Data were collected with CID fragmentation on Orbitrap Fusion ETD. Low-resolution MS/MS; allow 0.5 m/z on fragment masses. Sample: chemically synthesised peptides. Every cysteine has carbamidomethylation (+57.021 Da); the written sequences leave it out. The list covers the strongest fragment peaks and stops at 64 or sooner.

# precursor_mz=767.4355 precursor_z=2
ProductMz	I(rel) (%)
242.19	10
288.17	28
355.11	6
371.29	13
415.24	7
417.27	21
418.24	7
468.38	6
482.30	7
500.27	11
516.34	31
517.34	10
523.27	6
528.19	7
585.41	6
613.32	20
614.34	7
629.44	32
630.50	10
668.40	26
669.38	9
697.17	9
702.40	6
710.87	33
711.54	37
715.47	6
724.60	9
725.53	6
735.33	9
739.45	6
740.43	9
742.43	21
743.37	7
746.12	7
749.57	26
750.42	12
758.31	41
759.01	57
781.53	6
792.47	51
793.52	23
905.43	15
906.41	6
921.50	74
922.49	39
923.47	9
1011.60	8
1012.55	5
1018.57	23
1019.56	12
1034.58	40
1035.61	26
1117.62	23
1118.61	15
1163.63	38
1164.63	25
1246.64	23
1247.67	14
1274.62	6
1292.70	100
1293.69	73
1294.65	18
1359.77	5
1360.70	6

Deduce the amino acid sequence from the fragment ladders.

For precursor m/z 767.4355 and charge 2+: neutral mass 1532.856 Da.

Reading the y ions from the C-terminus, with water plus a proton (19.018) as the start:
y2 288.17: +269.15 = perhaps L/I + R (order unknown)
y3 417.27: +129.10 = E
y4 516.34: +99.07 = V
y5 629.44: +113.10 = L/I
y6 792.47: +163.03 = Y
y7 921.50: +129.03 = E
y8 1034.58: +113.08 = L/I
y9 1163.63: +129.05 = E
y10 1292.70: +129.07 = E
From: last y ion; to: whole peptide (MH+); difference: 241.16 = perhaps K/Q + L/I (order unknown)

b ions read from the N-terminal end; the starting point is a proton (1.007):
b2 242.19: +241.18 = perhaps K/Q + L/I (order unknown)
b3 371.29: +129.10 = E
b4 500.27: +128.98 = E
b5 613.32: +113.05 = L/I
b6 742.43: +129.11 = E
b7 905.43: +163.00 = Y
b8 1018.57: +113.14 = L/I
b9 1117.62: +99.05 = V
b10 1246.64: +129.02 = E
b11 1359.77: +113.13 = L/I
Whole peptide (MH+, less water) minus the last b ion: 156.08 = R

That gives [241.18 Da]EELEYLVELR; these steps do not settle the rest. Mass does not tell L from I, so L stands for either.

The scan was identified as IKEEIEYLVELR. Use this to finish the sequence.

IK weighs 241.179, for the gap of 241.18.
Total: 1532.845 Da calculated, 1532.856 Da from the precursor.

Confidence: very strong, 99%
Annotation: 288.17 y2, 417.27 y3, 516.34 y4, 629.44 y5, 792.47 y6, 921.50 y7, 1034.58 y8, 1163.63 y9, 1292.70 y10, 710.87 y11^2, 242.19 b2, 371.29 b3, 500.27 b4, 613.32 b5, 742.43 b6, 905.43 b7, 1018.57 b8, 1117.62 b9, 1246.64 b10, 1359.77 b11, 1274.62 y10-H2O, 482.30 b4-H2O, 585.41 a5, 758.31 precursor-H2O^2, 418.24 y3 isotope, 517.34 y4 isotope, 614.34 b5 isotope, 630.50 y5 isotope, 743.37 b6 isotope, 793.52 y6 isotope, 906.41 b7 isotope, 922.49 y7 isotope, 1019.56 b8 isotope, 1035.61 y8 isotope, 1118.61 b9 isotope, 1164.63 y9 isotope, 1247.67 b10 isotope, 1293.69 y10 isotope